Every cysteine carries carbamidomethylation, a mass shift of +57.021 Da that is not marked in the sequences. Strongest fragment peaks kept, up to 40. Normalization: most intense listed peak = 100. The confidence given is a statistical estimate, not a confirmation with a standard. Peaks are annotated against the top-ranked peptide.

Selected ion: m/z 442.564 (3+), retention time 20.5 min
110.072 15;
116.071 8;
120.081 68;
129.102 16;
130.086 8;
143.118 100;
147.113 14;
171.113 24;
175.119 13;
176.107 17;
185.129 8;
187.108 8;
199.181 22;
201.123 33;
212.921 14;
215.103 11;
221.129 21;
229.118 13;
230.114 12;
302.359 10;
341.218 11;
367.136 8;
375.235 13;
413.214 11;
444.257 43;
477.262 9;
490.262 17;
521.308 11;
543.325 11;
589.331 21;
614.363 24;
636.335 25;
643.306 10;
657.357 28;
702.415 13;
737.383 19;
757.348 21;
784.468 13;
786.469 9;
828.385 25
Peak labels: 147.113 -> y1; 413.214 -> y3; 643.306 -> y5; 757.348 -> y6; 828.385 -> y7; 171.113 -> b2; 129.102 -> y1-H2O; 130.086 -> y1-NH3; 143.118 -> a2; 110.072 -> Imm-H
Top hit: GLVDLANTEHEK, probability 0.99
Modified residues: none | Elemental formula: C56H92N16O21 | Monoisotopic mass: 1324.6623 Da | Explained intensity: 31% | Bond coverage: 6 of 11 | Observed mass: 1324.670 Da | Order taken from the database: G1-L2, V3-L5, T8-E9, H10-E11

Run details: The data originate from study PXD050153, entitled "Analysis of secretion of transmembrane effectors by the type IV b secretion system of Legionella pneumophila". Taxonomy: Legionella pneumophila. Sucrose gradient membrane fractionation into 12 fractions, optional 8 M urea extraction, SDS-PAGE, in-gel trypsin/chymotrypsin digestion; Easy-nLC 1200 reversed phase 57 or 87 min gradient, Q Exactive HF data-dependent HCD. The proteins had been digested by trypsin. Ion dissociation was performed by HCD.